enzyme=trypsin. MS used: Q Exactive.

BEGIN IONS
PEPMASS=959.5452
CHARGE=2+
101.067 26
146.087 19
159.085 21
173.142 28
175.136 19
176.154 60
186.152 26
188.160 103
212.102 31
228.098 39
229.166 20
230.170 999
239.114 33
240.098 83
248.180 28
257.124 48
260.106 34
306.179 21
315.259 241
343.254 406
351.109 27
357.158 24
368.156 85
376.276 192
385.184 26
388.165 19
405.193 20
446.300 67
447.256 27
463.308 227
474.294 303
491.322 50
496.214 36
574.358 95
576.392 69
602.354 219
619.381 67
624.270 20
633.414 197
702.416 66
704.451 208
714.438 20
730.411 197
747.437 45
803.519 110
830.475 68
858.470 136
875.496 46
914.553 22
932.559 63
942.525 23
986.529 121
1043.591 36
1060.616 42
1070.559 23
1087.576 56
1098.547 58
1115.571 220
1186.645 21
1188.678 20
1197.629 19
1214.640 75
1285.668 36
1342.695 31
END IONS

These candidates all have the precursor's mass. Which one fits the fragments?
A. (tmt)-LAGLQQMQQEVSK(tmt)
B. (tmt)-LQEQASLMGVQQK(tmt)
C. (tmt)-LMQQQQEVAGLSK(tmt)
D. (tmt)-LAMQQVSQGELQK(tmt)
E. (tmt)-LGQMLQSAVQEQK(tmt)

C, peptide (tmt)-LMQQQQEVAGLSK(tmt).

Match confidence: firm, 99%
Assigned peaks: y1 (376.28), y2 (463.31), y3 (576.39), y4 (633.41), y5 (704.45), y6 (803.52), y7 (932.56), y8 (1060.62), y9 (1188.68), b1 (343.25), b2 (474.29), b3 (602.35), b4 (730.41), b5 (858.47), b6 (986.53), b7 (1115.57), b8 (1214.64), b9 (1285.67), b10 (1342.70), y7-H2O (914.55), y8-NH3 (1043.59), b7-NH3 (1098.55), a1 (315.26), a2 (446.30), a3 (574.36), a4 (702.42), a5 (830.48), a7 (1087.58), a8 (1186.65), internal QQ (257.12), internal MQ (260.11), internal QQQ (385.18), internal MQQ (388.17), whole tag (230.17)